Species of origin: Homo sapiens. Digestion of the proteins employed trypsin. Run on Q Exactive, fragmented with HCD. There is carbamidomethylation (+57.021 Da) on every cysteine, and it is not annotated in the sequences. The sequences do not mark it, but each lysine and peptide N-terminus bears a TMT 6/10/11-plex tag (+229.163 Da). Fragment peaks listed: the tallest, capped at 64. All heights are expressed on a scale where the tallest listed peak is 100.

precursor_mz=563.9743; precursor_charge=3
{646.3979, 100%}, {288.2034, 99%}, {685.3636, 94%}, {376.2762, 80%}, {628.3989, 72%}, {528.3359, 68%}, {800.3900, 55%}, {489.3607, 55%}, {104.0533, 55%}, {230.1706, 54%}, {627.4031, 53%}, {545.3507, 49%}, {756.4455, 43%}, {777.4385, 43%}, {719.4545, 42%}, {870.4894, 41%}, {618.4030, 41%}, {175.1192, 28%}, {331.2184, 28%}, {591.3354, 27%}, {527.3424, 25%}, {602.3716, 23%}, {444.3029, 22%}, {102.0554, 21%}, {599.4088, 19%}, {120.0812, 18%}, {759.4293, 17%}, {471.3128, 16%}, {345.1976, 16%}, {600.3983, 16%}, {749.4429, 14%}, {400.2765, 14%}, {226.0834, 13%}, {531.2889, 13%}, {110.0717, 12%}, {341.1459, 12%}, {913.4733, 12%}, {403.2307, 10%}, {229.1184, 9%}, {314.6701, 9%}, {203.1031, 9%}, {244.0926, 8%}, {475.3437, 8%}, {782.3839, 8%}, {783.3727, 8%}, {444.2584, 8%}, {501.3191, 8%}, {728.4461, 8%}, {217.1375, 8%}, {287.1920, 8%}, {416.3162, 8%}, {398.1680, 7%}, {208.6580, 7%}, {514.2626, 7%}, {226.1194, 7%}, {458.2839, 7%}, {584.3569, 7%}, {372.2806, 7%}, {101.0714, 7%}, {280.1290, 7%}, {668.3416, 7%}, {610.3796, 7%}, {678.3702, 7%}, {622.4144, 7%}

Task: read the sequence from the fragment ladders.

Precursor record: m/z 563.9743 | charge 3+ | neutral mass 1688.901 Da.

y fragments, read from the C-terminus, starting with one water and one proton (19.018):
y1 175.1192: +156.1014 = R
y2 288.2034: +113.0842 = L/I
y3 403.2307: +115.0273 = D
y4 531.2889: +128.0582 = Q
y6 685.3636: +154.0747 = a gap, perhaps G + P
y7 800.3900: +115.0264 = D
y8 913.4733: +113.0833 = L/I
Subtracting the last y ion from MH+: 776.44 = residues not identified by this step

b ions: N-terminus first, starting mass one proton (1.007):
b1 331.2184: +330.2111 = T with the terminal +229.16
b2 444.3029: +113.0845 = L/I
b3 545.3507: +101.0478 = T
b4 646.3979: +101.0472 = T
b5 777.4385: +131.0406 = M

These steps get as far as TLTTMLD[gap 154.0747]QDLR, leaving the gaps open. L stands for leucine or isoleucine, which have the same mass.

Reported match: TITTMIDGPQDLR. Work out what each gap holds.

- GP: calculated 154.074, observed 154.0747
Calculated mass 1688.897 Da; observed 1688.901 Da.

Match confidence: 99%
Fragment matches: immonium Q (101.0714), immonium M (104.0533), y1 (175.1192), int(TT) (203.1031), int(PQ) (226.1194), int(ID) (229.1184), cleaved tag (230.1706), int(QD) (244.0926), y2 (288.2034), b1 (331.2184), int(PQD) (341.1459), int(DGPQ) (398.1680), y3 (403.2307), b2 (444.3029), y4-NH3 (514.2626), b3-H2O (527.3424), y4 (531.2889), b3 (545.3507), b4 (646.3979), y6-NH3 (668.3416), y6 (685.3636), a5 (749.4429), b5-H2O (759.4293), b5 (777.4385), y7-H2O (782.3839), y7 (800.3900), y8 (913.4733)
Apparently also in the isolation window: GLAGVENVTELK, 3+, precursor 563.34. Ions: y1 (376.2762), b2 (400.2765), b3 (471.3128), y2 (489.3607), b4 (528.3359), y3 (618.4030), b5 (627.4031), y4 (719.4545), b6 (756.4455), b7 (870.4894)